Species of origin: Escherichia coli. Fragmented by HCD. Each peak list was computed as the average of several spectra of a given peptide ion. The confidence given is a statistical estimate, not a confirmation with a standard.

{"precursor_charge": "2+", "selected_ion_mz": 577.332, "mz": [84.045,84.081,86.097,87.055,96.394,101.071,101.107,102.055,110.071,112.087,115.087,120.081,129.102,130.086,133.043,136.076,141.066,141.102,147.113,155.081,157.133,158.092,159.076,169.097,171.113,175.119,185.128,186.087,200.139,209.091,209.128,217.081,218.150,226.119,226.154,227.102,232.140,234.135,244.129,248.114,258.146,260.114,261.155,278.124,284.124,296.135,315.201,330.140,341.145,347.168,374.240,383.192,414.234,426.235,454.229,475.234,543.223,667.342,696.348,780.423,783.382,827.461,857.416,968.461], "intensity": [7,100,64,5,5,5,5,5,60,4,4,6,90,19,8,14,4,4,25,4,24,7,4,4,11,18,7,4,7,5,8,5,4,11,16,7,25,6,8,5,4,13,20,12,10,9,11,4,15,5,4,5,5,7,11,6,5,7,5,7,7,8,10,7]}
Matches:
- KPTPENIINK 99%
PTMs: none; Explained intensity: 52%; Bonds covered: 6 of 9
Fragment matches: {"imm E-H2O": 84.045, "imm K-NH3": 84.081, "imm L/I": 86.097, "imm N": 87.055, "a1": 101.107, "imm E": 102.055, "y1-H2O": 129.102, "y1-NH3": 130.086, "y1": 147.113, "b2-NH3": 209.128, "b2": 226.154, "y2-NH3": 244.129, "y2": 261.155, "internal-PEN": 341.145, "y3": 374.240, "y7^2+": 414.234, "internal-PENI": 454.229, "b6": 667.342, "b7": 780.423, "y7": 827.461}